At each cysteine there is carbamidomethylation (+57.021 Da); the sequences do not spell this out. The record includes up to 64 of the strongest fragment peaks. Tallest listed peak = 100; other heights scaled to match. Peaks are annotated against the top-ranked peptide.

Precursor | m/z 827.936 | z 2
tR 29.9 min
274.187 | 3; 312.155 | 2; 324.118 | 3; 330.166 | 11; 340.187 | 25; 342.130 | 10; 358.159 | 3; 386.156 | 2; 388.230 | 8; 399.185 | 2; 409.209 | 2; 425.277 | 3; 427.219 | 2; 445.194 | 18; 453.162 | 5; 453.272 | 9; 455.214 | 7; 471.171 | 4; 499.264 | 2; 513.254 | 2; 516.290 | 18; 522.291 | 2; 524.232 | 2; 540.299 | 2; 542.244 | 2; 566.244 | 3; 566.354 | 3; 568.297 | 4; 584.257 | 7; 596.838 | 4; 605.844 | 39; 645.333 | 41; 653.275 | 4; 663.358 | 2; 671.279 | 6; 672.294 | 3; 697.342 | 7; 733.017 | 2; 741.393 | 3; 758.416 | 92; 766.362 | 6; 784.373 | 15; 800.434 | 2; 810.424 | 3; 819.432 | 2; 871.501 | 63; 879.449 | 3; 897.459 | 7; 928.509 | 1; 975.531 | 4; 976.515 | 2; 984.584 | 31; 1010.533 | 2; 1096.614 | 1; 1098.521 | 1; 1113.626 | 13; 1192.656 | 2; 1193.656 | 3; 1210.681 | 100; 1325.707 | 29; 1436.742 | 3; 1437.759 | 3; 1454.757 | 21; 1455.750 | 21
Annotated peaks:
y2 +VR 274.19
y3 +N 388.23
y4 +Q 516.29
y5 +E 645.33
y6 +L 758.42
y7 +I 871.50
y8 +L 984.58
y9 +E 1113.63
y10 +P 1210.68
y10(2+) 605.84
y11 +D 1325.71
y11(2+) 663.36
y12 +E 1454.76
b3 +SIE 330.17
b4 +D 445.19
b5 +P 542.24
b7 +EL 784.37
b8 +I 897.46
b9 +L 1010.53
y4-NH3 499.26
y6-NH3 741.39
y10-NH3 1193.66
y10-H2O(2+) 596.84
y12-H2O 1436.74
b3-H2O 312.16
b5-H2O 524.23
b6-H2O 653.28
b7-H2O 766.36
b8-H2O 879.45
precursor-NH3(2+) 819.43
internal EDP-H2O 324.12
internal PEL 340.19
internal EDP 342.13
internal IED 358.16
internal PELI 453.27
internal IEDP 455.21
internal EDPE 471.17
internal PELIL 566.35
y12 isotope 1455.75
Candidates:
* SIEDPELILEQNVR, probability 99%
PTMs: none
Formula: C71H119N19O26
Explained intensity: 90%
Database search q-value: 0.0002
Organism: Myxococcus xanthus
Measured neutral mass: 1653.857 Da
Termini: one end was not made by the enzyme
Residues whose order the peaks leave open: S1-I2, V13-R14

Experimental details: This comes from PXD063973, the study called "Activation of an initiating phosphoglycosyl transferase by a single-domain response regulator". The sample under study is from Myxococcus xanthus DK 1622. Sample conditions: strain: DK1622 background; material: cells. Peptides were generated by digestion with trypsin. The mass spectrometer used was Orbitrap Exploris 480, with HCD as the fragmentation method.